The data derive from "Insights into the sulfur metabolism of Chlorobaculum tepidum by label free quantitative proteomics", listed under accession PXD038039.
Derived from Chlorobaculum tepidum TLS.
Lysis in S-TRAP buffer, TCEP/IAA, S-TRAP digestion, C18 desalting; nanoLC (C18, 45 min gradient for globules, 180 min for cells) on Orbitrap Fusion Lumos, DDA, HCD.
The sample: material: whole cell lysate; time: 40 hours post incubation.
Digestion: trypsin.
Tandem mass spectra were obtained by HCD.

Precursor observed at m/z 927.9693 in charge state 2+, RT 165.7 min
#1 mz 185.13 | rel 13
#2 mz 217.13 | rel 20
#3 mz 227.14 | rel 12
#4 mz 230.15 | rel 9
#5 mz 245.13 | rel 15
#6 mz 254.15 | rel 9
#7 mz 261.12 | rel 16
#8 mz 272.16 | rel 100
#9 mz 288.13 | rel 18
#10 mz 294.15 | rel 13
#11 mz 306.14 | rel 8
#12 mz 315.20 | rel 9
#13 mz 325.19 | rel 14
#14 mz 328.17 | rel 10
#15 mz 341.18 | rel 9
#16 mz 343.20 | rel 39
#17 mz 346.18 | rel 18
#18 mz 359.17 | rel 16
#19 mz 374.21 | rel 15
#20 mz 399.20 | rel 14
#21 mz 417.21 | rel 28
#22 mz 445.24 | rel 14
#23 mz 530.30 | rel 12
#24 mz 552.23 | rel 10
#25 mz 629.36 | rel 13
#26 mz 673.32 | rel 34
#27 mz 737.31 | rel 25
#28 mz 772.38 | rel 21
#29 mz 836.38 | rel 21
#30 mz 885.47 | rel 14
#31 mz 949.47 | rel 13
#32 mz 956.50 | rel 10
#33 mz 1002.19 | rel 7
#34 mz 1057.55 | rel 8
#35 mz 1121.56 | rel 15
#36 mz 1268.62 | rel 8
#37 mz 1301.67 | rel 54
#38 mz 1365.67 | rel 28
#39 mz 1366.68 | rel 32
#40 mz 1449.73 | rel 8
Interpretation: SALAFPFTAIVGQEEM(ox)K
Estimated probability: 0.99
Mods: oxidation on M16 | Intensity explained: 75% | Backbone bonds with an ion: 10 of 16 | Order not shown by the fragments: S1-L3, T8-A9, G12-Q13, M16-K17
Peak annotations: 230.15 [y2-CH4SO+]; 254.15 [b3-H2O+]; 272.16 [b3+]; 294.15 [y2+]; 315.20 [a4+]; 325.19 [b4-H2O+]; 328.17 [internal PFT-H2O]; 343.20 [b4+]; 346.18 [internal PFT]; 417.21 [internal PFTA]; 530.30 [internal PFTAI]; 552.23 [y4+]; 629.36 [internal PFTAIV]; 673.32 [y6-CH4SO+]; 737.31 [y6+]; 772.38 [y7-CH4SO+]; 836.38 [y7+]; 885.47 [y8-CH4SO+]; 949.47 [y8+]; 956.50 [y9-CH4SO+]; 1057.55 [y10-CH4SO+]; 1121.56 [y10+]; 1268.62 [y11+]; 1301.67 [y12-CH4SO+]; 1365.67 [y12+]; 1366.68 [y12+ iso1]